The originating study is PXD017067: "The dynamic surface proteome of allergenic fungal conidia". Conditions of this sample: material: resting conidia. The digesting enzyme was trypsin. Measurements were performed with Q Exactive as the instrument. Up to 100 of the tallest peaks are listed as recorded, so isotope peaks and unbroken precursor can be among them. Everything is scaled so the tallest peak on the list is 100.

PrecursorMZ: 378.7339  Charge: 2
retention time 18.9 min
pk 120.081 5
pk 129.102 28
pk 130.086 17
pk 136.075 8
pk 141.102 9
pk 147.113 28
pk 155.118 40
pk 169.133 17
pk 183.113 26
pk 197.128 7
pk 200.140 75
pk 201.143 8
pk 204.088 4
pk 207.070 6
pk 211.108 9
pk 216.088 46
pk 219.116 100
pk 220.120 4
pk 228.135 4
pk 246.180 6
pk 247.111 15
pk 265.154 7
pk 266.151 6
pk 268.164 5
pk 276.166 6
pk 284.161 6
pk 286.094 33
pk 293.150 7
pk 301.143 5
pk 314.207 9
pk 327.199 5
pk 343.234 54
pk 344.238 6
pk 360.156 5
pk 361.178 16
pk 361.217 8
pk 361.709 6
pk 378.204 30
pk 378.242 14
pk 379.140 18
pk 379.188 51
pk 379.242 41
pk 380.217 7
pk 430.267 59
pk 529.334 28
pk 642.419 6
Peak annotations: y1 +K (147.113); y2 +V (246.180); y3 +P (343.234); y4 +S (430.267); y5 +V (529.334); y6 +L (642.419); b2 +NL (228.135); b3 +V (327.199); y1-H2O (129.102); y1-NH3 (130.086); b2-NH3 (211.108); a2 (200.140); internal PV-CO (169.133); internal PV (197.128); internal VSP-H2O (266.151); internal VSP (284.161); a2 13C (201.143); y3 13C (344.238)
Potential peptides:
1. NLVSPVK, almost certain
Chemical formula: C34H61N9O10
Mass error: -1.2 ppm
Cleavages seen: 6 of 6
Precursor neutral mass: 755.453 Da